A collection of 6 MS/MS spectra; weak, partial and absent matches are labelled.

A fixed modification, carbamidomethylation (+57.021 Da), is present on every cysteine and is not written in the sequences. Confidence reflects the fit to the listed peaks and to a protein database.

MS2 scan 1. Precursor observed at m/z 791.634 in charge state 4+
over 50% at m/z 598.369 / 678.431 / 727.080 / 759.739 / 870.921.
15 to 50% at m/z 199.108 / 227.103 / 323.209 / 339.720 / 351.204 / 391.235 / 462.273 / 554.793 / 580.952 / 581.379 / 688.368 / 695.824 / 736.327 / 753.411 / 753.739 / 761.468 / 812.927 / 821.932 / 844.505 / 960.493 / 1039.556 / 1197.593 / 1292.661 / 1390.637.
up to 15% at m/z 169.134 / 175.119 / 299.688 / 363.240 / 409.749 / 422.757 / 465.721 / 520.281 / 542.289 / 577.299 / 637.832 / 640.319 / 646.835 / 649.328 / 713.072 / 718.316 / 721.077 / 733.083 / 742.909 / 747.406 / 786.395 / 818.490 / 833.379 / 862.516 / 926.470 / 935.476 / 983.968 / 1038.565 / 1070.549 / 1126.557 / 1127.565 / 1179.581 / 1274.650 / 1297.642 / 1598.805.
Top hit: unidentified

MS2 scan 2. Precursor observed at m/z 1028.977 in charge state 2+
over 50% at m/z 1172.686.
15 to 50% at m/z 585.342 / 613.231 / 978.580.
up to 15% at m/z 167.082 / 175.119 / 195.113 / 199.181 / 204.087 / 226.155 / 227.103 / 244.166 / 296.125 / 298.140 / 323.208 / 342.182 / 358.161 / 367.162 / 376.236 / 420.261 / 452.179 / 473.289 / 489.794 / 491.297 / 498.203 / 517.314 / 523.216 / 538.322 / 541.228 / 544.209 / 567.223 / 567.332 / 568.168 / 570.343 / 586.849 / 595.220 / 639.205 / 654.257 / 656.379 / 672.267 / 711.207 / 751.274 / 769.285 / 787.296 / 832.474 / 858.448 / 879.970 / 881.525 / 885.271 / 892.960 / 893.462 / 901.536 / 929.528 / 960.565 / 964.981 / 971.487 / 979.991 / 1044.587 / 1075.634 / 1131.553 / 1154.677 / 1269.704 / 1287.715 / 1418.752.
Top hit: SSS[Phospho]PEAMDPPPPKAPPFPK
Confidence: 90%
Not ruled out: S[Phospho]SSPEAMDPPPPKAPPFPK - 5%
Mods: phosphorylation on S3
Share of listed intensity explained: 72%
Bond coverage: 11 of 18
Annotated peaks (top candidate): 195.113 internal-PP, 226.155 y2-H2O, 227.103 internal-PE, 244.166 y2, 298.140 internal-PEA, 323.208 internal-PPK, 342.182 internal-PPF, 420.261 internal-PPPK, 489.794 y9++, 491.297 internal-PPPKA, 517.314 internal-PPPPK, 538.322 y10++, 541.228 b6-H3PO4, 544.209 internal-PEAMD, 568.168 b5, 585.342 y5, 586.849 y11++, 639.205 b6, 656.379 y6, 672.267 b7-H3PO4, 787.296 b8-H3PO4, 858.448 y16++, 881.525 y8, 885.271 b8, 892.960 y17-H3PO4++, 893.462 y17-H3PO4++ isotope, 978.580 y9, 979.991 precursor-H3PO4++, 1075.634 y10, 1172.686 y11, 1269.704 y12-H2O, 1287.715 y12, 1418.752 y13

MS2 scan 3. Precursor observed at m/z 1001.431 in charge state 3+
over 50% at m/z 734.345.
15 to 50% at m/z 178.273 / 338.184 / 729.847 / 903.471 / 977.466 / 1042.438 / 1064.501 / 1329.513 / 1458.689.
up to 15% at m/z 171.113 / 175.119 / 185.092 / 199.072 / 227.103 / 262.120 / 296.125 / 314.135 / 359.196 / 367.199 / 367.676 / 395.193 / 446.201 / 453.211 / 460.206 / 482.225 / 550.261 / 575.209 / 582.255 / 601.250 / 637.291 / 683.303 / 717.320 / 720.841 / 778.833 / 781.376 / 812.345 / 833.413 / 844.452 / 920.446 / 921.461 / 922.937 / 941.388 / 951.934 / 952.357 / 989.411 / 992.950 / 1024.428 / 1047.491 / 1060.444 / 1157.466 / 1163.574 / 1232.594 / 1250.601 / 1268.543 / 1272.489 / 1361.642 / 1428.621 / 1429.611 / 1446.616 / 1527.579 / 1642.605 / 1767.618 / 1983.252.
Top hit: EDKSPSEESAPTTSPES[Phospho]VSGSVPSSGSSGR
Confidence: 98%
Mods: phosphorylation on S17
Share of listed intensity explained: 55%
Bond coverage: 13 of 29
Annotated peaks: 175.119 y1, 185.092 internal-SP, 227.103 internal-PE, 314.135 b6-NH3++, 367.676 y8++, 446.201 y5-NH3, 460.206 b4, 550.261 y6, 601.250 internal-PSEESA, 637.291 y7, 717.320 y8-NH3, 729.847 y16-H3PO4++, 734.345 y8, 778.833 y16++, 833.413 y9, 920.446 y10, 921.461 y10 isotope, 922.937 y20-H3PO4++, 977.466 y11, 989.411 b9, 1042.438 b10-H2O, 1060.444 b10, 1064.501 y12, 1163.574 y13, 1232.594 y14-H3PO4, 1361.642 y15-H3PO4, 1428.621 b14-H2O, 1429.611 b14-NH3, 1446.616 b14, 1458.689 y16-H3PO4

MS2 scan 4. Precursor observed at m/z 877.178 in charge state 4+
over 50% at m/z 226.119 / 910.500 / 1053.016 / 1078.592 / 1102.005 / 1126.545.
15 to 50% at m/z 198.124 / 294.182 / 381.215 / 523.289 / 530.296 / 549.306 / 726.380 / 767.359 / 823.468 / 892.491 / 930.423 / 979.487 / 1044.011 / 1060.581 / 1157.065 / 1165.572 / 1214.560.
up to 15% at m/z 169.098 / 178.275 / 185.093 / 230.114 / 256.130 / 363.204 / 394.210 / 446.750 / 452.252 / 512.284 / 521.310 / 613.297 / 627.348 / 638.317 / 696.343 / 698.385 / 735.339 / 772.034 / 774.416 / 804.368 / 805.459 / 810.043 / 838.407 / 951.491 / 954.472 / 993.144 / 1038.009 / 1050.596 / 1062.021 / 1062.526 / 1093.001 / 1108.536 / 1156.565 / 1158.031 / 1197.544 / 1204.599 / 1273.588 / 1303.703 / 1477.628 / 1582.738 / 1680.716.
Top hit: no reliable match

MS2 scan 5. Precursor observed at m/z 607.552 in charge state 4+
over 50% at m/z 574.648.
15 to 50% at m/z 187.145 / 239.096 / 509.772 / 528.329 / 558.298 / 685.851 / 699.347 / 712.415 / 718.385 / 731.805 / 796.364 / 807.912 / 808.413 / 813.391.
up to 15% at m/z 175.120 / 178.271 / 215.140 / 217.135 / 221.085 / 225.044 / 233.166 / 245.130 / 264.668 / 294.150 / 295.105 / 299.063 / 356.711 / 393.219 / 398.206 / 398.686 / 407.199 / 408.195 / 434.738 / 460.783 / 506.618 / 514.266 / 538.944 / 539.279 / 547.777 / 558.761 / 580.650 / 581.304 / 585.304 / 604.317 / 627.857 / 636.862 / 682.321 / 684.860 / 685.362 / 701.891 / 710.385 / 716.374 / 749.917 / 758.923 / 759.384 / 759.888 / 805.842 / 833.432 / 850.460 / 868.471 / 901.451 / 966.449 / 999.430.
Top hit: KQEQANNPFYIKSS[Phospho]PSPQKR
Confidence: 80%
Not ruled out: KQEQANNPFYIKS[Phospho]SPSPQKR - 20%
Annotated peaks (top candidate): 175.120 y1, 217.135 internal-PF-CO, 245.130 internal-PF, 264.668 y4++, 356.711 y6++, 398.686 b7-NH3++, 407.199 b7++, 408.195 internal-PFY, 434.738 y8-H3PO4++, 514.266 b4, 528.329 y4, 538.944 y13+++, 539.279 y13+++ isotope, 547.777 y9++, 585.304 b5, 604.317 y10++, 636.862 y11-H3PO4++, 682.321 b6-NH3, 685.851 y11++, 699.347 b6, 712.415 y6, 758.923 y13-H3PO4++, 759.384 y12++, 759.888 y12++ isotope, 796.364 b7-NH3, 807.912 y13++, 808.413 y13++ isotope, 813.391 b7, 868.471 y8-H3PO4, 901.451 b16-H3PO4++, 966.449 y8

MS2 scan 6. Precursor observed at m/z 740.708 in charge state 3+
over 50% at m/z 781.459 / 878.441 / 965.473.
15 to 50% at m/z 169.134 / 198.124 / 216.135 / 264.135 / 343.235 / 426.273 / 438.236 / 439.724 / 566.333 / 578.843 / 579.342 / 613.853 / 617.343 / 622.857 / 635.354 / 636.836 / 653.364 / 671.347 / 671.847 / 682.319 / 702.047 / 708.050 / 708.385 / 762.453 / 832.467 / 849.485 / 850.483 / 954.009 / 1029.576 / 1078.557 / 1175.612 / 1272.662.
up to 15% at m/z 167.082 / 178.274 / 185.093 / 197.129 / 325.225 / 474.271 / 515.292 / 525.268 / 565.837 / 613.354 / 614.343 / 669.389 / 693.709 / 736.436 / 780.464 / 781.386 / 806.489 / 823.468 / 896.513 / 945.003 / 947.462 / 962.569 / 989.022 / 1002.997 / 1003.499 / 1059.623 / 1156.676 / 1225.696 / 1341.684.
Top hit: KSPSGPVKS[Phospho]PPLSPVGTT[Phospho]PVK
Confidence: 95%
Mods: phosphorylation on S9 and phosphorylation on T18
Share of listed intensity explained: 70%
Bond coverage: 11 of 20
Annotated peaks: 167.082 internal-SP-H2O, 169.134 internal-PV-CO, 185.093 internal-SP, 197.129 internal-PV, 198.124 b2-H2O, 216.135 b2, 325.225 y3-H2O, 343.235 y3, 426.273 y4-H3PO4, 438.236 internal-PSGPV, 439.724 y8++, 474.271 b10-H3PO4++, 566.333 internal-PSGPVK, 579.342 b12-H3PO4++, 622.857 b13-H3PO4++, 635.354 b7-H2O, 636.836 y12++, 653.364 b7, 671.347 y13-H3PO4++, 671.847 b13++, 682.319 y6, 708.050 precursor-H3PO4+++, 708.385 precursor-H3PO4+++ isotope, 780.464 y8-H3PO4, 781.386 y7, 781.459 b8, 850.483 b9-H3PO4, 878.441 y8, 947.462 y9-H2O, 954.009 y19-H3PO4++, 965.473 y9, 1002.997 y19++, 1003.499 y19++ isotope, 1078.557 y10, 1175.612 y11, 1272.662 y12, 1341.684 y13-H3PO4

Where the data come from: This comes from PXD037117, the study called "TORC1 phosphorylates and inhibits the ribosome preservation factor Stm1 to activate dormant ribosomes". Species in the dataset: Saccharomyces cerevisiae and Homo sapiens. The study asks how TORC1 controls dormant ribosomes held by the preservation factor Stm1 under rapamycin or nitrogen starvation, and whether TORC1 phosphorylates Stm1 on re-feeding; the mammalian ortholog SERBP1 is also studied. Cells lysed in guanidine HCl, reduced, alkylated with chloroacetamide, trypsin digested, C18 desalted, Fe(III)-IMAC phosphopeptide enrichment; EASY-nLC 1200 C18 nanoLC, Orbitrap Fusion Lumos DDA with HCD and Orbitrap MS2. Tandem mass spectra were obtained on Orbitrap Fusion Lumos.